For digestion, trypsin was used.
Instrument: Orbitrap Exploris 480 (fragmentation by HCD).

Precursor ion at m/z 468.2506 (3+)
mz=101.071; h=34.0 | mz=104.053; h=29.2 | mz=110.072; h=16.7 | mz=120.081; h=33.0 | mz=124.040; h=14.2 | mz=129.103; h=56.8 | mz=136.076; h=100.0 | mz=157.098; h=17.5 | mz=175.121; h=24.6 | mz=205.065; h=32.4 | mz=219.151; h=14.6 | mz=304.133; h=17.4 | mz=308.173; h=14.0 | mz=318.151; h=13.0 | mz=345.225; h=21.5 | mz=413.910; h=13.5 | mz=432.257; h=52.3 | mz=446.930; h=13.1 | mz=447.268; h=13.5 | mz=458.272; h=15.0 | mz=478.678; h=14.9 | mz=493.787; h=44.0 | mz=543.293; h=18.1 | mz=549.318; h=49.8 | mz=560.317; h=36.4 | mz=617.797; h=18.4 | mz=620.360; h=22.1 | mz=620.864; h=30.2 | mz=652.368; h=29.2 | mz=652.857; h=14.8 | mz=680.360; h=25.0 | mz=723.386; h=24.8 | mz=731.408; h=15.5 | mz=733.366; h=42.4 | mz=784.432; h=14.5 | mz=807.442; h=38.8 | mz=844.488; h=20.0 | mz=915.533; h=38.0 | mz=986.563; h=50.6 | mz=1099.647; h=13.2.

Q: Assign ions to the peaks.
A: {"101.071": "Imm-Q", "104.053": "Imm-M", "110.072": "Imm-H", "136.076": "Imm-Y", "175.121": "y1", "308.173": "b3", "345.225": "y3", "432.257": "y4", "543.293": "y5-NH3", "549.318": "b6", "560.317": "y5", "652.368": "a7", "680.360": "b7", "723.386": "y6"}

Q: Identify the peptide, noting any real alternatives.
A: AHVLGAMYQSGLR
Confidence in the match: 99%
Probably co-isolated: VGM[+15.9949]IAAIERGEKI, charge 3, m/z 468.27; its peaks: b2 157.098, b3 304.133, y6 731.408, y7 844.488, y8 915.533, y9 986.563, y10 1099.647